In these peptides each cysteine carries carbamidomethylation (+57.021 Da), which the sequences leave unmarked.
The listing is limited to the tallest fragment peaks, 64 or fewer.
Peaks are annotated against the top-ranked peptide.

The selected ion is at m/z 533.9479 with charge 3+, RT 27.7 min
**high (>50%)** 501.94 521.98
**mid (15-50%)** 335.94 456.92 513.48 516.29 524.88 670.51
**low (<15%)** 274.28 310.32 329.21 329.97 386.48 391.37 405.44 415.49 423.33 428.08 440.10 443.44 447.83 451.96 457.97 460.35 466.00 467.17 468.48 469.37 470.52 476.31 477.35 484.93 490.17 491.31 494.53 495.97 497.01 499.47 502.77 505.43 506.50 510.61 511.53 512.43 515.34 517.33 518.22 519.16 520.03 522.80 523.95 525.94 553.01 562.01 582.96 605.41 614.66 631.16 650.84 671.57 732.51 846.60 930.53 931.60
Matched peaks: 335.94 y6++; 456.92 b10-H2O++; 460.35 y4; 466.00 b10++; 670.51 y6; 671.57 y6 isotope; 930.53 b10; 931.60 b10 isotope
What it could be:
- MGSR(me)AGGPTTPLSPTR (0.90)
Modifications: methylation on R4; Calculated mass: 1598.8199 Da; Mass error: +1.2 ppm; Share of listed intensity explained: 20%; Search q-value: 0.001; Protein: Lamin-B1 (LMNB1, P20700); Location: 11-26; Precursor neutral mass: 1598.822 Da; Residues whose order the peaks leave open: M1-T10, P11-L12, S13-R16

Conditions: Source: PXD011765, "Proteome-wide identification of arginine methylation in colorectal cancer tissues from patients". The sample was obtained from Homo sapiens. Enzyme used for proteolysis: trypsin. Spectra were recorded on LTQ Orbitrap Velos using CID fragmentation. Fragment m/z values are accurate only to about 0.5.